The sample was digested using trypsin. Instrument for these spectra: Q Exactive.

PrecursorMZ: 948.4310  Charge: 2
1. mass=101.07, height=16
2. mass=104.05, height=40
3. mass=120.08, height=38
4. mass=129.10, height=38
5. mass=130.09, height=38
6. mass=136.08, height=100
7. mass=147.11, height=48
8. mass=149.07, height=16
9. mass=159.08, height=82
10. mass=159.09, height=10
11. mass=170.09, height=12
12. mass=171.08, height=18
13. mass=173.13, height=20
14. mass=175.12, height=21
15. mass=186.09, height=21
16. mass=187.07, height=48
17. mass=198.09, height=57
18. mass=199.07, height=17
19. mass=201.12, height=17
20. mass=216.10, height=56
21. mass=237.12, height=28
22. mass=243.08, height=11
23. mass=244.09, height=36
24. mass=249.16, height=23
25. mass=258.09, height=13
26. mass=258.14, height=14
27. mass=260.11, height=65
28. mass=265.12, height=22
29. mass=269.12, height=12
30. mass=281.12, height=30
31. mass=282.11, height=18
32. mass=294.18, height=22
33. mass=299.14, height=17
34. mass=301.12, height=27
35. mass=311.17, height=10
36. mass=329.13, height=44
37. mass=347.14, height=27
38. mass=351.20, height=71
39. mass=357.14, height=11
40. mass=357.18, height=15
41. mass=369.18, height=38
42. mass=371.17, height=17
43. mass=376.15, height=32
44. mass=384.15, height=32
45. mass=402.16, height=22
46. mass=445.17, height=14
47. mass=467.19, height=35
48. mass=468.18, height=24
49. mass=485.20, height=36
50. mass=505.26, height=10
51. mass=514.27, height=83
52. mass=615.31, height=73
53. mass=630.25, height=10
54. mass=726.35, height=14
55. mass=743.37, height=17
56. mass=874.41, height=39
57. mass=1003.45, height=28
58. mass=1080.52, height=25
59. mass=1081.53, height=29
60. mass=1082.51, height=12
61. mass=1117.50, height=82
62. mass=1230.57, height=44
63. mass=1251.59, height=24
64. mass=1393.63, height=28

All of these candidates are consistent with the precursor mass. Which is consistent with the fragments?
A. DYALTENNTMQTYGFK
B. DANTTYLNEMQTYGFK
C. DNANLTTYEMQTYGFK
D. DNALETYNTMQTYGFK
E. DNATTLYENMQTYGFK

Choice B (DANTTYLNEMQTYGFK). Matches among the b and y ions: 7 for A, 14 for B, 9 for C, 8 for D and 11 for E.

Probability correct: 99%
Peak assignments: 136.08 = Imm-Y | 514.27 = y4 | 1117.50 = y9 | 159.08 = a2 | 615.31 = y5 | 351.20 = y3 | 260.11 = internal MQ | 198.09 = internal NT-H2O | 216.10 = internal NT | 187.07 = b2 | 147.11 = y1 | 1230.57 = y10 | 104.05 = Imm-M | 874.41 = y7 | 130.09 = y1-NH3 | 129.10 = y1-H2O | 120.08 = Imm-F | 485.20 = b5-H2O | 244.09 = internal NE | 384.15 = b4-H2O | 237.12 = internal TY-CO | 1003.45 = y8 | 1393.63 = y11 | 301.12 = b3 | 294.18 = y2 | 265.12 = internal TY | 402.16 = b4 | 186.09 = internal AN | 743.37 = y6 | 101.07 = Imm-Q | 357.18 = internal LNE | 726.35 = y6-NH3